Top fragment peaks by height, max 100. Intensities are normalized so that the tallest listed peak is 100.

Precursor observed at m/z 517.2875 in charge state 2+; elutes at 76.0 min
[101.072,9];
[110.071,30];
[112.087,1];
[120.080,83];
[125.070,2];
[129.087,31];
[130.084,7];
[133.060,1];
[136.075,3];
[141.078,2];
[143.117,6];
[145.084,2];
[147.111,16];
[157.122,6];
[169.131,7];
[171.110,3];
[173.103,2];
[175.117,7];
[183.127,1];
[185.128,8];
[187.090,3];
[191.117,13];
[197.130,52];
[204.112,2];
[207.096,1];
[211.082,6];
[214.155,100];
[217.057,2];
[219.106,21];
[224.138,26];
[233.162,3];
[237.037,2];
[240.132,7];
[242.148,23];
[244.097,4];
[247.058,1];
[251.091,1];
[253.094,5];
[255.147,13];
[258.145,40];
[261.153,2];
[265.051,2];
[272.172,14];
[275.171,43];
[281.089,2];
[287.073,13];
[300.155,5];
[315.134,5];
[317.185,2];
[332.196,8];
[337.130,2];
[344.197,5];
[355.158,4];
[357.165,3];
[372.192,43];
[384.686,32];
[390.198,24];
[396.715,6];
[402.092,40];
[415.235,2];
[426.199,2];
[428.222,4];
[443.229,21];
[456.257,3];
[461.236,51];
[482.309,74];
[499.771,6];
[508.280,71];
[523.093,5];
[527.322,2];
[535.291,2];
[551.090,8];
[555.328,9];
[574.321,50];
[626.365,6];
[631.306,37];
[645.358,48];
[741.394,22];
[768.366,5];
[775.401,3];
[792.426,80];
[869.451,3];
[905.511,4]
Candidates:
  QIFALADQK, tentative
  QLFALADQK, tentative
The I/L forms fit the peaks equally well.
Explained peaks, taking the likeliest candidate: 147.111 [y1], 275.171 [y2], 390.198 [y3], 461.236 [y4], 574.321 [y5], 645.358 [y6], 792.426 [y7], 396.715 [y7^2+], 905.511 [y8], 242.148 [b2], 258.145 [y2-NH3], 775.401 [y7-NH3], 224.138 [b2-H2O], 372.192 [b3-NH3], 443.229 [b4-NH3], 555.328 [b5-H2O], 626.365 [b6-H2O], 741.394 [b7-H2O], 869.451 [b8-H2O], 101.072 [a1], 214.155 [a2], 508.280 [prec-H2O^2+], 185.128 [internal AL], 300.155 [internal LAD], 332.196 [internal IFA], 120.080 [immonium F]

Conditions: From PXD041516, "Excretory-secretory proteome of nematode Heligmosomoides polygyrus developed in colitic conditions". Sample species: Heligmosomoides polygyrus bakeri. Sample conditions: material: excretory-secretory products; time: L4 stage (6 days post infection). The digest was prepared with trypsin. Instrument | LTQ Orbitrap Elite.